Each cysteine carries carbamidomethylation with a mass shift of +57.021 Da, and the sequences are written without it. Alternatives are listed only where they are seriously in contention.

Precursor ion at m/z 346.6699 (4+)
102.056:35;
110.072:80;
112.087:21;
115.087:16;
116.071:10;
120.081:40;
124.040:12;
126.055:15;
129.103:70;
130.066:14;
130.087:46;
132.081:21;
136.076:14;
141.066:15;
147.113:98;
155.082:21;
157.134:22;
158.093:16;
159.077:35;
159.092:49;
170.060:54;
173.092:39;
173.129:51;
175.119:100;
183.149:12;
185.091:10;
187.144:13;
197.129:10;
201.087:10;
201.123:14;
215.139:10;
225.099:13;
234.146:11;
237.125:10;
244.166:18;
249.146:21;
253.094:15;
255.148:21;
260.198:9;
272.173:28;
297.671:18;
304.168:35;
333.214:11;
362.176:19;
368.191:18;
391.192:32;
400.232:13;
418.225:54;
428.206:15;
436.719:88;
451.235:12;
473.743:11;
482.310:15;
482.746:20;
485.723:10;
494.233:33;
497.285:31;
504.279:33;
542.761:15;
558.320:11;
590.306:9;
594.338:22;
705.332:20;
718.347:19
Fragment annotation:
175.119,y1 +R
272.173,y2 +P
368.191,y5^2+ +CFR
436.719,y6^2+ +H
494.233,y7^2+ +D
542.761,y8^2+ +P
362.176,y8^3+
158.093,y1-17
255.148,y2-17
558.320,y4-17
718.347,y5-17
428.206,y6-17^2+
485.723,y7-17^2+
159.077,a2
110.072,imm H
112.087,imm R-17
120.081,imm F
Candidate: DAIPDHCFRPR
Confidence: 0.99
Mods: only the fixed ones
Chemical formula: C59H90N20O17S
Share of listed intensity explained: 34%
Species: Neurospora crassa
Precursor neutral mass: 1382.650 Da
Residues the ladder does not order: D1-I3, C7-R9

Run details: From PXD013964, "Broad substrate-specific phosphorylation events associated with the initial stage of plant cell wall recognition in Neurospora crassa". The sample was prepared from Neurospora crassa. Sample conditions: strain: FGSC 2489; genotype: wild type; medium: Vogel's salts, pre-grown on 2% sucrose; treatment: D-galacturonic acid + L-rhamnose; dose: 1 mM each; time: 2 minute. Digest: trypsin. Source instrument: Q Exactive.